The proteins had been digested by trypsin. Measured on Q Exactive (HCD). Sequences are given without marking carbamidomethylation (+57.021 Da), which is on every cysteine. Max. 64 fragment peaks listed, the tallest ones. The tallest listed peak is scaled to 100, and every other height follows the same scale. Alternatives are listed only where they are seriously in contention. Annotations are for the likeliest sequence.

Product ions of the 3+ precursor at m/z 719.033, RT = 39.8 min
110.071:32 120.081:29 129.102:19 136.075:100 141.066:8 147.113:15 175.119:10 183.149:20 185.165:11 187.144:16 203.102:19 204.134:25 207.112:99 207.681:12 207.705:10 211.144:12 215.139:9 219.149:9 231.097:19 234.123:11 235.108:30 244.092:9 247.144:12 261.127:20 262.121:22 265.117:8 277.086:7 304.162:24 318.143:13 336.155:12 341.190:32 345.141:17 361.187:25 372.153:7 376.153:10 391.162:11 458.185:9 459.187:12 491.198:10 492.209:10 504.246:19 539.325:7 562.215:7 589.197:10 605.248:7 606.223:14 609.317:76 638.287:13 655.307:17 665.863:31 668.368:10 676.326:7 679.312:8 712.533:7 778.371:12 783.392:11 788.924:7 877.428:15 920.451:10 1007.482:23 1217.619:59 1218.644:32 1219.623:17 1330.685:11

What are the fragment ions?
- 136.075: Y immonium
- 207.112: a2
- 609.317: y11^2+
- 1217.619: y11
- 110.071: H immonium
- 341.190: y3
- 665.863: y12^2+
- 235.108: b2
- 120.081: F immonium
- 204.134: y2
- 361.187: internal NFV
- 1007.482: y9
- 183.149: internal LP-CO
- 203.102: internal TE-CO
- 231.097: internal TE
- 129.102: y1-H2O
- 504.246: y9^2+
- 345.141: internal TEN
- 147.113: y1
- 318.143: b3-H2O
- 211.144: internal LP
- 247.144: internal FV
- 336.155: b3
- 783.392: y7
- 1330.685: y12
- 391.162: internal ENF
- 492.209: internal TENF
- 668.368: y6
- 920.451: y8
- 219.149: internal FV-CO
- 244.092: internal EN
- 265.117: internal YT
- 539.325: y5
- 788.924: y14^2+
- 562.215: b5-NH3

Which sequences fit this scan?
AYTENFVLPISHDEVVHGK
Conf.: high